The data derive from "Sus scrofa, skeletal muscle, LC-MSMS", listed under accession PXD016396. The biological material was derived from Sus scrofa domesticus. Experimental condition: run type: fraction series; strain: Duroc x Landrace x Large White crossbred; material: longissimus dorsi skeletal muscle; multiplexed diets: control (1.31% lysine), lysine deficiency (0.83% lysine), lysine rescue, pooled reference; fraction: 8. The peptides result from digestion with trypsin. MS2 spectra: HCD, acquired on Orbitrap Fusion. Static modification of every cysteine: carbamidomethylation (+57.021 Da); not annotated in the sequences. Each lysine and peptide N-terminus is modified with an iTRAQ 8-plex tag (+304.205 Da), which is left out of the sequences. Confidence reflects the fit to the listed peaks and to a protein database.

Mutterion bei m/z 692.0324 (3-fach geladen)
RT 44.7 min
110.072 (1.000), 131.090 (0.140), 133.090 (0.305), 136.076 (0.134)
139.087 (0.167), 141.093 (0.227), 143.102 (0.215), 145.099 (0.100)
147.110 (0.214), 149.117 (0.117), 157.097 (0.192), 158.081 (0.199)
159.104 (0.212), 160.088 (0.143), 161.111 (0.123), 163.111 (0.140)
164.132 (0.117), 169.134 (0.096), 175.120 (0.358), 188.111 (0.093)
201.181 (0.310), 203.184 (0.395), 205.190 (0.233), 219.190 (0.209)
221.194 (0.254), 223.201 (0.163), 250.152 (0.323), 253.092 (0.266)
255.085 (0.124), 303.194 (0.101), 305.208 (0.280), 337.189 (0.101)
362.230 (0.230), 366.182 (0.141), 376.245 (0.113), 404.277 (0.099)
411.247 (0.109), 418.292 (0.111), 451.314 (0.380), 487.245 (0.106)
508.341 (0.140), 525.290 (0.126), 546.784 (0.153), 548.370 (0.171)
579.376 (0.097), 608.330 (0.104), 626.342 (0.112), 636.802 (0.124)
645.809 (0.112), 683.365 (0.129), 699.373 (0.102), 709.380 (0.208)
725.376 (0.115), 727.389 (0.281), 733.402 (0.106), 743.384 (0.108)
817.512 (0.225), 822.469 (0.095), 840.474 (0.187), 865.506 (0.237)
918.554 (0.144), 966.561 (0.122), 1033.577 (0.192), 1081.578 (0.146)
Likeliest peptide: GYTTIH[+15.9949]DTPMLLHVR
Confidence: 80%
Other candidates: GYTTIHDTPM[+15.9949]LLHVR 20%
The site of the modification is ambiguous.
Fragment ions (top candidate):
110.072 (1.000) H immonium, 131.090 (0.140) none, 133.090 (0.305) none, 136.076 (0.134) Y immonium
139.087 (0.167) none, 141.093 (0.227) none, 143.102 (0.215) none, 145.099 (0.100) none
147.110 (0.214) none, 149.117 (0.117) none, 157.097 (0.192) none, 158.081 (0.199) none
159.104 (0.212) none, 160.088 (0.143) none, 161.111 (0.123) none, 163.111 (0.140) none
164.132 (0.117) none, 169.134 (0.096) none, 175.120 (0.358) y1, 188.111 (0.093) none
201.181 (0.310) none, 203.184 (0.395) none, 205.190 (0.233) none, 219.190 (0.209) none
221.194 (0.254) none, 223.201 (0.163) none, 250.152 (0.323) none, 253.092 (0.266) none
255.085 (0.124) none, 303.194 (0.101) none, 305.208 (0.280) none, 337.189 (0.101) none
362.230 (0.230) b1, 366.182 (0.141) none, 376.245 (0.113) none, 404.277 (0.099) none
411.247 (0.109) y3, 418.292 (0.111) none, 451.314 (0.380) none, 487.245 (0.106) none
508.341 (0.140) none, 525.290 (0.126) b2, 546.784 (0.153) none, 548.370 (0.171) none
579.376 (0.097) none, 608.330 (0.104) b3-H2O, 626.342 (0.112) b3, 636.802 (0.124) none
645.809 (0.112) none, 683.365 (0.129) none, 699.373 (0.102) none, 709.380 (0.208) b4-H2O
725.376 (0.115) none, 727.389 (0.281) b4, 733.402 (0.106) none, 743.384 (0.108) none
817.512 (0.225) none, 822.469 (0.095) b5-H2O, 840.474 (0.187) b5, 865.506 (0.237) y7
918.554 (0.144) none, 966.561 (0.122) y8, 1033.577 (0.192) none, 1081.578 (0.146) y9